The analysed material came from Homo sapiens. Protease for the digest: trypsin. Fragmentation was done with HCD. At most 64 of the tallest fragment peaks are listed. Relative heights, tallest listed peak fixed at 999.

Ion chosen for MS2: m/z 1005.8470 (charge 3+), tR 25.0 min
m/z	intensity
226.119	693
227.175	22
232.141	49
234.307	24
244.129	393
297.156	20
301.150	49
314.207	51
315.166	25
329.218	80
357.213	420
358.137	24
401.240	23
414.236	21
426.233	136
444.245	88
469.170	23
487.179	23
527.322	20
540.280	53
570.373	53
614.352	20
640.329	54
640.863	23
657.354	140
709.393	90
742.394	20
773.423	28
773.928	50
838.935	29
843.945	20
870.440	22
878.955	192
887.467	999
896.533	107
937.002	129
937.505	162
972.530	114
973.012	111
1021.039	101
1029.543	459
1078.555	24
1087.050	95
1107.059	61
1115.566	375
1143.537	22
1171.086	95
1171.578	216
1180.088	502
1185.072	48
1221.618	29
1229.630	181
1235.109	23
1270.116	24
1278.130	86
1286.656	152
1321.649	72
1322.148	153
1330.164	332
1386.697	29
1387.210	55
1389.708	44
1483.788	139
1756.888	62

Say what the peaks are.
  232.141 y2 +GR
  570.373 y5 +PLK
  896.533 y8 +PTQ
  640.863 y11++ +NNR
  709.393 y12++ +H
  773.423 y13++ +Q
  838.935 y14++ +M
  887.467 y15++ +P
  937.002 y16++ +V
  972.530 y17++ +A
  1029.543 y18++ +N
  1087.050 y19++ +D
  1115.566 y20++ +G
  1180.088 y21++ +E
  1229.630 y22++ +V
  1286.656 y23++ +N
  1330.164 y24++ +S
  1386.697 y25++ +L
  244.129 b2 +(carb)-SL
  357.213 b3 +L
  444.245 b4 +S
  657.354 b6 +NV
  1143.537 b11
  1756.888 y15-NH3
  878.955 y15-NH3++
  1021.039 y18-NH3++
  1078.555 y19-NH3++
  1107.059 y20-NH3++
  1171.086 y21-H2O++
  1171.578 y21-NH3++
  1278.130 y23-NH3++
  226.119 b2-H2O
  426.233 b4-H2O
  540.280 b5-H2O
  640.329 b6-NH3
  1321.649 b13-H2O
  329.218 a3
  227.175 internal-LL
  297.156 internal-LSN-H2O
  301.150 internal-SNV
  314.207 internal-LLS
  315.166 internal-LSN
  358.137 internal-GDNA
  414.236 internal-LSNV
  773.928 y13++ M+1
  937.505 y16++ M+1
  1387.210 y25++ M+1

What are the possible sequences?
(carb)-SLLSNVEGDNAVPMQHNNRPTQPLKGR
Estimated confidence: 99%

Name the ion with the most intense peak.
m/z 887.467 corresponds to y15++, i.e. the last 15 residues (PMQHNNRPTQPLKGR), charge 2+.

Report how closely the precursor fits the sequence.
The m/z should be 1005.8441 in theory, so the error is +2.9 ppm.

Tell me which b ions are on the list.
b2, b3, b4, b6 and b11.